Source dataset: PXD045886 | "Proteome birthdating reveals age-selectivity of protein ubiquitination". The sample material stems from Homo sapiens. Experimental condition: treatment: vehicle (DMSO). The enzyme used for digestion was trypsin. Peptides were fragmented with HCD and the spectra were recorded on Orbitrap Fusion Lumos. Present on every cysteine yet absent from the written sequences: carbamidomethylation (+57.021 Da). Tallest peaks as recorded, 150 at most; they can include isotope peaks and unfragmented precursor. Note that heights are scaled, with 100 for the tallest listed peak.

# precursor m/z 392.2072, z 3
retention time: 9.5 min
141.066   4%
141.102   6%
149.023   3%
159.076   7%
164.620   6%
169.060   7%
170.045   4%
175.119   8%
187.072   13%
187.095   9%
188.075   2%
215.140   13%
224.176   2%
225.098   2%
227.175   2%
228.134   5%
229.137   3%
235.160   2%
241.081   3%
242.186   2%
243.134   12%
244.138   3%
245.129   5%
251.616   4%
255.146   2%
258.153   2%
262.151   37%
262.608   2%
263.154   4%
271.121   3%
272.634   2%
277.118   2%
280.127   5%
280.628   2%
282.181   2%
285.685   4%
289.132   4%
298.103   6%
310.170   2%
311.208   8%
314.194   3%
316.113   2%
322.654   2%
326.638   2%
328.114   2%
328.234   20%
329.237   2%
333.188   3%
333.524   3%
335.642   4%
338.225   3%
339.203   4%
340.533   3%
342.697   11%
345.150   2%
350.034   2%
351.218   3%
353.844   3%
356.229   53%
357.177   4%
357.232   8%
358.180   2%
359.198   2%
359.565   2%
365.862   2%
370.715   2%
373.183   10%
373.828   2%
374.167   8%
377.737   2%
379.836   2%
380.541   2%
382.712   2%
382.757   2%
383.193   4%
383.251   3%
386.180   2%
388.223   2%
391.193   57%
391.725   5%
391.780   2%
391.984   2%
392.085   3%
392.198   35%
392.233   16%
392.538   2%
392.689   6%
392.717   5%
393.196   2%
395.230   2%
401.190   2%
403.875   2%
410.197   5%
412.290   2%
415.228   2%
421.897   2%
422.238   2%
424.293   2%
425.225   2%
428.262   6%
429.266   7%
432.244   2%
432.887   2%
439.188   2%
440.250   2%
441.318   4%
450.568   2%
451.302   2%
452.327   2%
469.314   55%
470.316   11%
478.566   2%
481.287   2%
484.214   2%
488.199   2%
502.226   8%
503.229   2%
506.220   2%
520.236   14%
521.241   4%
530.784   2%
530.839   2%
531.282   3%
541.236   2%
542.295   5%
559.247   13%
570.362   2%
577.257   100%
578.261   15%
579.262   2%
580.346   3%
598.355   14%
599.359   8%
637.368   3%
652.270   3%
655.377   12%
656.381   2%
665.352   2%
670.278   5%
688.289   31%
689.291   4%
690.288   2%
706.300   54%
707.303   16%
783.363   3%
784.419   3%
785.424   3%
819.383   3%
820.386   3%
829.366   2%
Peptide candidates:
  K[GG]LLEGEESR 99%
Theoretical neutral mass: 1173.5990 Da
Precursor mass error: +0.7 ppm
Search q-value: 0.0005
Neutral mass: 1173.600 Da
Fragment assignments: 175.12 (y1), 262.15 (y2), 520.24 (y4), 577.26 (y5), 289.13 (y5++), 706.30 (y6), 819.38 (y7), 410.20 (y7++), 356.23 (b2), 469.31 (b3), 235.16 (b3++), 598.36 (b4), 655.38 (b5), 784.42 (b6), 373.18 (y3-H2O), 374.17 (y3-NH3), 187.10 (y3-H2O++), 502.23 (y4-H2O), 251.62 (y4-H2O++), 559.25 (y5-H2O), 280.13 (y5-H2O++), 688.29 (y6-H2O), 401.19 (y7-H2O++), 339.20 (b2-NH3), 451.30 (b3-H2O), 580.35 (b4-H2O), 637.37 (b5-H2O), 328.23 (a2), 441.32 (a3), 570.36 (a4), 159.08 (int. EG-CO), 169.06 (int. EG-H2O), 187.07 (int. EG), 215.14 (int. LE-CO), 227.18 (int. LL), 243.13 (int. LE), 298.10 (int. EGE-H2O), 316.11 (int. EGE), 188.08 (int. EG M+1), 244.14 (int. LE M+1), 263.15 (y2 M+1), 280.63 (y5-H2O++ M+1), 329.24 (a2 M+1), 357.23 (b2 M+1), 470.32 (b3 M+1), 503.23 (y4-H2O M+1), 521.24 (y4 M+1), 578.26 (y5 M+1), 579.26 (y5 M+2), 599.36 (b4 M+1), 656.38 (b5 M+1), 689.29 (y6-H2O M+1), 707.30 (y6 M+1), 785.42 (b6 M+1), 820.39 (y7 M+1)